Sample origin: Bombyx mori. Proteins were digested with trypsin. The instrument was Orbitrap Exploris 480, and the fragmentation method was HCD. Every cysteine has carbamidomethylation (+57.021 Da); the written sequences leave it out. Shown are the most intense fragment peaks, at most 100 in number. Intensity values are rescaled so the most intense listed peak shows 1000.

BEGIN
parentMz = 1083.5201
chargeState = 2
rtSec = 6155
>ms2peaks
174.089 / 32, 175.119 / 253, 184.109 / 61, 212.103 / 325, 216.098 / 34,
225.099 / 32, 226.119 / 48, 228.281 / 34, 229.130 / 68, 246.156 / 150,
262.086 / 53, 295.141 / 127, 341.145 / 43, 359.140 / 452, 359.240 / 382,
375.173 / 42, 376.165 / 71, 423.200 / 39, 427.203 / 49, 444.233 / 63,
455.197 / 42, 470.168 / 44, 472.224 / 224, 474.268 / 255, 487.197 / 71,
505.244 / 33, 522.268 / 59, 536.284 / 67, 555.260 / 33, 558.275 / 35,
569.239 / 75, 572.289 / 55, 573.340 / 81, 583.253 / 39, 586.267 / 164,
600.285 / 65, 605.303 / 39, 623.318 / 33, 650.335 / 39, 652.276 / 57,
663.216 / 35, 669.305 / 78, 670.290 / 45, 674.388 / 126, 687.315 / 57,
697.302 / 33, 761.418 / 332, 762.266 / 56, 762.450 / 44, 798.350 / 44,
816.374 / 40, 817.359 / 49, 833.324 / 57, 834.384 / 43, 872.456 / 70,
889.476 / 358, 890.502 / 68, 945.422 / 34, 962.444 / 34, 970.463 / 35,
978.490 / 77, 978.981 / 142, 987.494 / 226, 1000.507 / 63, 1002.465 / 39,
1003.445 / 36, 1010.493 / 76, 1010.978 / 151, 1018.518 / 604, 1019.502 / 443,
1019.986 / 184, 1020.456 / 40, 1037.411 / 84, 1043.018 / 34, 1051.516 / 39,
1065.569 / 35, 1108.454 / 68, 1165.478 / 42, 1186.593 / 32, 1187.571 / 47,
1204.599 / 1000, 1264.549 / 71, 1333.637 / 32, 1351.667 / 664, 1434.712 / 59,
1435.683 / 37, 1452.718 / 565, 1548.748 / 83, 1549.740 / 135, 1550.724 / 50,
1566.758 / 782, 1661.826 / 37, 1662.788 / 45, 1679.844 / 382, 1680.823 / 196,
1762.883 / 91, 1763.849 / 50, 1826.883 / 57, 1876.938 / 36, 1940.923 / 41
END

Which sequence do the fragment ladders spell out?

The neutral mass of the precursor (m/z 1083.5201, 2+) is 2165.026 Da.

Reading the y ions from the C-terminus, with water plus a proton (19.018) as the start:
y1 175.119: +156.101 = R
y2 246.156: +71.037 = A
y3 359.240: +113.084 = L/I
y4 474.268: +115.028 = D
y5 573.340: +99.072 = V
y6 674.388: +101.048 = T
y7 761.418: +87.030 = S
y8 889.476: +128.058 = Q
y9 1018.518: +129.042 = E
y10 1204.599: +186.081 = W
y11 1351.667: +147.068 = F
y12 1452.718: +101.051 = T
y13 1566.758: +114.040 = N
y14 1679.844: +113.086 = L/I
y15 1826.883: +147.039 = M(+15.99)
y16 1940.923: +114.040 = N
The gap from the last y ion to the whole peptide (MH+) is 225.11, which corresponds to a gap that may be P + Q (this step gives no order)

Starting from a proton (1.007), the b series reads from the N-terminus:
b ion 226.119: +225.112 = a gap that may be P + Q (this step gives no order)
b ion 487.197: +261.078 = a gap that may be C(+57.02) + T, or M(+15.99) + N (this step gives no order)
b ion 600.285: +113.088 = L/I
b ion 962.444: +362.159 = unidentified residues

The steps fix <225.112>NM[+15.9949]LNTFWEQSTVDLAR, where a mass stands for residues that they leave open. Mass does not tell L from I, so L stands for either.

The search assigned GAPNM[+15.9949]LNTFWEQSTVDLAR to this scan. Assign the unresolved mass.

The gap of 225.112 is GAP, calculated 225.111.
Peptide mass: 2165.021 Da (calculated).

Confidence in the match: 0.99
Ions assigned:
y1 175.12
int. PN-CO 184.11
int. PN 212.10
int. NT 216.10
b3 226.12
y2-NH3 229.13
y2 246.16
int. NM[+15.9949] 262.09
int. PNM[+15.9949] 359.14
y3 359.24
int. NM[+15.9949]L 375.17
b5-CH4SO 423.20
b5-NH3 470.17
int. PNM[+15.9949]L 472.22
y4 474.27
b5 487.20
b6-CH4SO 536.28
a6 572.29
y5 573.34
b6-NH3 583.25
int. PNM[+15.9949]LN 586.27
b6 600.29
y6 674.39
int. PNM[+15.9949]LNT 687.32
b7-NH3 697.30
y7 761.42
b8-NH3 798.35
y8-NH3 872.46
y8 889.48
b9-NH3 945.42
b9 962.44
y9-H2O 1000.51
y17-H2O^2+ 1010.49
y17-NH3^2+ 1010.98
y9 1018.52
precursor-CH4SO^2+ 1051.52
y10-H2O 1186.59
y10-NH3 1187.57
y10 1204.60
y11 1351.67
y12-H2O 1434.71
y12-NH3 1435.68
y12 1452.72
y13-H2O 1548.75
y13-NH3 1549.74
y13 1566.76
y14-H2O 1661.83
y14 1679.84
y15-CH4SO 1762.88
y15 1826.88
y16 1940.92